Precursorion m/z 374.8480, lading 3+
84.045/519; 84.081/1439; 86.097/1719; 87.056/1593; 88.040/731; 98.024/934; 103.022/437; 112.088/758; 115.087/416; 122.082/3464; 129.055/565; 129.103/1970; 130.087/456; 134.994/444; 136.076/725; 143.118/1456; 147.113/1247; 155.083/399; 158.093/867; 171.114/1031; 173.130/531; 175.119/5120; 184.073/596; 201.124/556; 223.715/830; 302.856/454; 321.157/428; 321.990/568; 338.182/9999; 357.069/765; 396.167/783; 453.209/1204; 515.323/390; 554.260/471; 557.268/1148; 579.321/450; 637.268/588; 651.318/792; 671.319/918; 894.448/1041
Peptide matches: {"NNSRPTDYR": 0.99}
Calculated mass: 1121.5214 Da
Bond coverage: 6 of 8
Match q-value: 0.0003
Source protein: Nuclear polyadenylated RNA-binding protein 3 (NAB3, P38996)
Protein positions: 555-563
Taxon: Saccharomyces cerevisiae
Matched peaks:
| m/z | ion |
|---|---|
| 338.182 | y2 |
| 175.119 | y1 |
| 87.056 | a1 |
| 453.209 | y3 |
| 894.448 | y7 |
| 158.093 | y1-NH3 |
| 651.318 | y5 |
| 112.088 | imm R-NH3 |
| 88.040 | imm D |
| 136.076 | imm Y |
| 554.260 | y4 |
| 321.157 | y2-NH3 |

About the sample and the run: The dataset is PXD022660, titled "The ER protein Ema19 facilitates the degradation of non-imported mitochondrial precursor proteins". Species listed for the study: Chlamydomonas reinhardtii and Saccharomyces cerevisiae. The sample: material: cell lysate; medium: full medium with 2% glucose; extract: GFP-Trap co-immunoprecipitation, on-bead tryptic digest. Cleavage enzyme: trypsin. Source instrument: Q Exactive HF. Fragments with a clear isotope pattern were recalculated as singly charged ions.